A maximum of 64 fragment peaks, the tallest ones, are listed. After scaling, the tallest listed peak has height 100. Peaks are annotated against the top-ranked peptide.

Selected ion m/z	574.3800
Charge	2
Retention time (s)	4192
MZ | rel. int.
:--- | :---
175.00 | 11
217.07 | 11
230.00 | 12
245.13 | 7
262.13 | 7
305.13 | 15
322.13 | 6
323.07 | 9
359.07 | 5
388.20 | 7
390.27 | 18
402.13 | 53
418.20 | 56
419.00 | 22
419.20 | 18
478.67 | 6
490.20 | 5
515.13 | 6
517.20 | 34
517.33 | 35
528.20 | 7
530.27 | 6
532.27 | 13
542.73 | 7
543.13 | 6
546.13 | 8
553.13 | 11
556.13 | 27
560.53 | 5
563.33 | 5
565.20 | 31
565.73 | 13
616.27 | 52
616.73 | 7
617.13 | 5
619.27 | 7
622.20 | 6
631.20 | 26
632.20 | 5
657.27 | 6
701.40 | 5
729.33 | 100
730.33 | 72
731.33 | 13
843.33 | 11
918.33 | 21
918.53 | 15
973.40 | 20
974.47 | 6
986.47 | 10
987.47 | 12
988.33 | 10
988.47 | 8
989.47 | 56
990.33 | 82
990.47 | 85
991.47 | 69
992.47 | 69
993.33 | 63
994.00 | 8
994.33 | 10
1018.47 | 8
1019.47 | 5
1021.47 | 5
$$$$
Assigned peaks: [(175.00, "y1"), (322.13, "y2"), (532.27, "y4"), (631.20, "y5"), (730.33, "y6"), (418.20, "b1"), (517.33, "b2"), (616.27, "b3"), (729.33, "b4"), (973.40, "b6"), (515.13, "y4-NH3"), (390.27, "a1"), (701.40, "a4"), (565.20, "prec-H2O²⁺"), (632.20, "y5 13C"), (731.33, "y6 13C"), (974.47, "b6 13C")]
Call: (tmtpro)-LVVLPFR
Certainty: firm
Precursor error: +0.4 ppm
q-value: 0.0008
Protein: Cleavage and polyadenylation specificity factor subunit 1 (CPSF1, Q10570)
Protein positions: 159-165
Species: Homo sapiens
Precursor neutral mass: 1146.745 Da
Stretches of unproven order: none

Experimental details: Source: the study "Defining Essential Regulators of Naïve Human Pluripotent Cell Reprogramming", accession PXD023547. Species: Homo sapiens. Proteins were subjected to digestion with trypsin. Spectra were acquired by CID fragmentation; the instrument was Orbitrap Fusion Lumos. The fragment scans are low resolution (about ±0.5 m/z).